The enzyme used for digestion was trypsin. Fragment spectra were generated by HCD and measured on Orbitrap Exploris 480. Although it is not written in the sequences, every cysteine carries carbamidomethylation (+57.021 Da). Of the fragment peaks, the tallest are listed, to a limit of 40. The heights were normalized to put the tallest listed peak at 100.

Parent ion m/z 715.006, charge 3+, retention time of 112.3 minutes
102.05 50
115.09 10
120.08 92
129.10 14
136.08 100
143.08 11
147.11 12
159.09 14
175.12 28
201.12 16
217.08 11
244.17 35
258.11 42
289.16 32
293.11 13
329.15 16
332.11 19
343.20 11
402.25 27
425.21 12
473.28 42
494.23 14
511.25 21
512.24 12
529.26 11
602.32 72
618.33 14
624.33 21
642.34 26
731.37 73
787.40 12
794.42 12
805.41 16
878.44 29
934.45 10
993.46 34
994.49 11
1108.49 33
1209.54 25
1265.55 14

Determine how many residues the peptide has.
It has 18 residues.

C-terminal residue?
Arginine (R)

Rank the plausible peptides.
QEALSLYETDDFEEALNR
Match confidence: 0.90

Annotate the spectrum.
mz,ion
102.05,immonium E
120.08,immonium F
136.08,immonium Y
175.12,y(1)+
201.12,int(LS)
217.08,int(TD)
258.11,b(2)+
289.16,y(2)+
293.11,int(YE)
329.15,b(3)+
332.11,int(TDD)
402.25,y(3)+
425.21,b(4)-NH3+
473.28,y(4)+
511.25,b(5)-H2O+
529.26,b(5)+
602.32,y(5)+
624.33,b(6)-H2O+
642.34,b(6)+
731.37,y(6)+
787.40,b(7)-H2O+
805.41,b(7)+
878.44,y(7)+
934.45,b(8)+
993.46,y(8)+
1108.49,y(9)+
1209.54,y(10)+
1265.55,b(11)+

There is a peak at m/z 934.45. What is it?
The peak at m/z 934.45 is assigned to b(8)+, which represents the first 8 residues (QEALSLYE), charge 1+.

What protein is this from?
Pfk family kinase (RL0143, Q1MN20, Rhizobium johnstonii), residues 217 to 234 (shared; other genes: 15).

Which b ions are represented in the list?
b2, b3, b5, b6, b7, b8 and b11.